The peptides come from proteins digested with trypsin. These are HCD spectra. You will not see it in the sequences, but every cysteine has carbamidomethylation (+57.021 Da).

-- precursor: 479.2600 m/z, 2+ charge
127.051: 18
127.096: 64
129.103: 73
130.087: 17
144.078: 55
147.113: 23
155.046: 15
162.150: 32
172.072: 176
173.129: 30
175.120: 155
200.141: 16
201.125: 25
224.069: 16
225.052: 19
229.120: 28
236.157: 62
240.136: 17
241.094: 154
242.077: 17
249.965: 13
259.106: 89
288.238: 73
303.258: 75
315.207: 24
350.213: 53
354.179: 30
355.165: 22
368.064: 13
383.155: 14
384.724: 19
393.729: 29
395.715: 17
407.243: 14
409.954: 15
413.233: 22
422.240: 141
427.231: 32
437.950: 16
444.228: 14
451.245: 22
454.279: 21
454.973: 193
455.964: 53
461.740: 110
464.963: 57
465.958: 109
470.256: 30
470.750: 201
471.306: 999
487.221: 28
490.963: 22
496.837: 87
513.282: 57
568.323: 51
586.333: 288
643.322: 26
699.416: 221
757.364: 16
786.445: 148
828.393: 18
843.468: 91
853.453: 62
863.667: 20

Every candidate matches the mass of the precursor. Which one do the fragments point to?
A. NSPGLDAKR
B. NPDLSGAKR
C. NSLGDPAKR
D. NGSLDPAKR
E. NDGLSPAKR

D: NGSLDPAKR.

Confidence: confident
Annotation: 144.078 (a2) | 155.046 (b2-17) | 172.072 (b2) | 173.129 (int(SL-28)) | 175.120 (y1) | 200.141 (int(AK)) | 201.125 (int(SL)) | 229.120 (int(LD)) | 236.157 (y4^2) | 241.094 (b3-18) | 242.077 (b3-17) | 259.106 (b3) | 350.213 (y6^2) | 354.179 (b4-18) | 355.165 (b4-17) | 384.724 (y7-18^2) | 393.729 (y7^2) | 413.233 (y8-18^2) | 422.240 (y8^2) | 454.279 (y4-17) | 470.256 (prec-18^2) | 470.750 (prec-17^2) | 471.306 (y4) | 487.221 (b5) | 568.323 (y5-18) | 586.333 (y5) | 699.416 (y6) | 786.445 (y7) | 843.468 (y8)